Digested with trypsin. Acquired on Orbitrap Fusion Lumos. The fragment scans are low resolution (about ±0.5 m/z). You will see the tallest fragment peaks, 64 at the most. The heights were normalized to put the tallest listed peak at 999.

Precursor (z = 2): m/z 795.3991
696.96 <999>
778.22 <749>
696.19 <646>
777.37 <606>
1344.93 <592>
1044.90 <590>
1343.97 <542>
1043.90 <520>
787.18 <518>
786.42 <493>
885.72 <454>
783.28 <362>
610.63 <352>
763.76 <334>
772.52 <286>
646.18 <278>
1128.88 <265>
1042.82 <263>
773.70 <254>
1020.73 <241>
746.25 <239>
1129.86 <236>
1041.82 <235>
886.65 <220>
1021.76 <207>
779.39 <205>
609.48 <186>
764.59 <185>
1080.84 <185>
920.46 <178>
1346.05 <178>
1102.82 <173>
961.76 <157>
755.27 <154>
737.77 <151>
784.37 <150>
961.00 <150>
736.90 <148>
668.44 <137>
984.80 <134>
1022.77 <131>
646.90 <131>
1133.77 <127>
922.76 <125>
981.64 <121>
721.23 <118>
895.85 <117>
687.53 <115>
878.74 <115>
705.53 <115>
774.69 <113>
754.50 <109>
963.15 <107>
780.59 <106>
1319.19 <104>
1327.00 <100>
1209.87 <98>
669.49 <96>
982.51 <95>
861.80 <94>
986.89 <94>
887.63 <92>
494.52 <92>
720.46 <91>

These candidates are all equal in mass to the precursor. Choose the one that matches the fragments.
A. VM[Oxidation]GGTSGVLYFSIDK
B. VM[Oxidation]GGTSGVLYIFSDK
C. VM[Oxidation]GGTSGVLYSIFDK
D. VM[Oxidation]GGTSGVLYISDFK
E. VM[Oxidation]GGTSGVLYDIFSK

Candidate E: VM[Oxidation]GGTSGVLYDIFSK. b and y ion matches: 10 for A, 10 for B, 10 for C, 10 for D and 12 for E.

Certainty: 99%
Assignments:
* 1343.97 = y_13
* 786.42 = p-H2O++
* 885.72 = y_7
* 772.52 = y_6
* 1128.88 = y_10
* 746.25 = y_14++
* 1129.86 = y_10 isotope
* 1041.82 = y_9
* 886.65 = y_7 isotope
* 609.48 = y_5
* 984.80 = y_8
* 981.64 = b_10
* 687.53 = b_8-H2O
* 705.53 = b_8
* 754.50 = y_6-H2O
* 1209.87 = b_12
* 982.51 = b_10 isotope
* 494.52 = y_4